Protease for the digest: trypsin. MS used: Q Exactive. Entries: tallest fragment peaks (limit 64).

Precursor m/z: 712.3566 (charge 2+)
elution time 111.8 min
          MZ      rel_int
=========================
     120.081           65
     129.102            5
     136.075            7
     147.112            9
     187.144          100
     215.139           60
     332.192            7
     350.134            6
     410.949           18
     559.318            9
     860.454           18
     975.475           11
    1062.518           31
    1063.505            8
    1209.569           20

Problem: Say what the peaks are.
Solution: 120.081 (F immonium); 129.102 (y1-H2O); 147.112 (y1); 187.144 (a2); 215.139 (b2); 332.192 (y3); 350.134 (internal-FSD); 559.318 (y5); 860.454 (y8); 975.475 (y9); 1062.518 (y10); 1209.569 (y11)

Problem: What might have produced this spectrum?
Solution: {"TLFSDSDVNINAK": "confident, 99%"}

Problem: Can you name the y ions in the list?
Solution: y1, y3, y5, y8, y9, y10 and y11.

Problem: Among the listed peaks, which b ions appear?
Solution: b2.

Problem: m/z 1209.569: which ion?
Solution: m/z 1209.569 represents y11, namely the last 11 residues (FSDSDVNINAK), charge 1+.

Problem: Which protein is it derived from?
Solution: Triosephosphate isomerase (TPI3, B8C8U5, Thalassiosira pseudonana), residues 42 to 54.